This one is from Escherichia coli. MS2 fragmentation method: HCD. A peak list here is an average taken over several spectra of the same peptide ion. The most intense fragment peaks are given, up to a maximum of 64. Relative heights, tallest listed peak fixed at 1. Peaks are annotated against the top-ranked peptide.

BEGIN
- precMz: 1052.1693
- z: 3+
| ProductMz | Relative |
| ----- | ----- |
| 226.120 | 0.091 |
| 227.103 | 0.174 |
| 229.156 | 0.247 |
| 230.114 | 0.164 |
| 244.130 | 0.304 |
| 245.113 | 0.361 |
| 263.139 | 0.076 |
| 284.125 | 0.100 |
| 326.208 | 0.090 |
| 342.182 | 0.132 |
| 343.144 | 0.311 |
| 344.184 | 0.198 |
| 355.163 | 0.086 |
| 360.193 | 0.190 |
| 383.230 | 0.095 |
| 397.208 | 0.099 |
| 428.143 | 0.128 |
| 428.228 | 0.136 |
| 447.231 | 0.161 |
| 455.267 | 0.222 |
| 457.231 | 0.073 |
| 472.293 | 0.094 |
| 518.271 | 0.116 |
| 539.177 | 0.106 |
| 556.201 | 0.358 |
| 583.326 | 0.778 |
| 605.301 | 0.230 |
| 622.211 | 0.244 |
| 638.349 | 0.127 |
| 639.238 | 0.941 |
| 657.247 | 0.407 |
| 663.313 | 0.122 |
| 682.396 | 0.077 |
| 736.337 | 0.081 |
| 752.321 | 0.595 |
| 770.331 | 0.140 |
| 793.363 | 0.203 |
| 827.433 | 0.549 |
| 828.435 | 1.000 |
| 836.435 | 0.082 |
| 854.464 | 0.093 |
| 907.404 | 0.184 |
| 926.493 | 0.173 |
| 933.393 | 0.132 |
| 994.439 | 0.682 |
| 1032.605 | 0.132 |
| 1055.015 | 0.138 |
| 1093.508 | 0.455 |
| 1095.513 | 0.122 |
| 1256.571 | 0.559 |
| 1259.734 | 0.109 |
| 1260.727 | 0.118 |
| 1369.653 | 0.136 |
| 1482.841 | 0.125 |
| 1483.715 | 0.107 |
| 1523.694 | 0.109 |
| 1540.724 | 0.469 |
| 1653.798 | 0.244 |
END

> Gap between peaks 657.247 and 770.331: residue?
A residue mass of 113.084, that of leucine or isoleucine (L/I), matches the observed gap of 113.084.

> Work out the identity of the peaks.
y_4 at 447.231; y_5 +A at 518.271; y_6 +S at 605.301; y_7 +M at 736.337; y_8 +G at 793.363; y_9 +N at 907.404; y_10 +S at 994.439; y_11 +V at 1093.508; y_12 +Y at 1256.571; y_13 +L at 1369.653; y_15 +GN at 1540.724; y_16 +I at 1653.798; y_20++ at 1055.015; b_4 at 428.143; b_5 +Q at 556.201; b_6 +T at 657.247; b_7 +I at 770.331; b_8 +Y at 933.393; y_15-NH3 at 1523.694; b_5-NH3 at 539.177; b_6-H2O at 639.238; b_7-H2O at 752.321; internal QT at 230.114; internal YV at 263.139; internal IPM at 342.182; internal PMN at 343.144

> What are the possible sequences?
Q[Gln->pyro-Glu]SDNQTIYIPMNIIGNLYVSNGMSAGNTR
Estimated confidence: near certain, 99%
Other possibilities: none

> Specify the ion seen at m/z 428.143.
What appears at m/z 428.143 is b_4, namely the first 4 residues (QSDN), charge 1+.

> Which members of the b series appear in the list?
b4, b5, b6, b7 and b8.

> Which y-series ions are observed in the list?
y4, y5, y6, y7, y8, y9, y10, y11, y12, y13, y15, y16 and y20.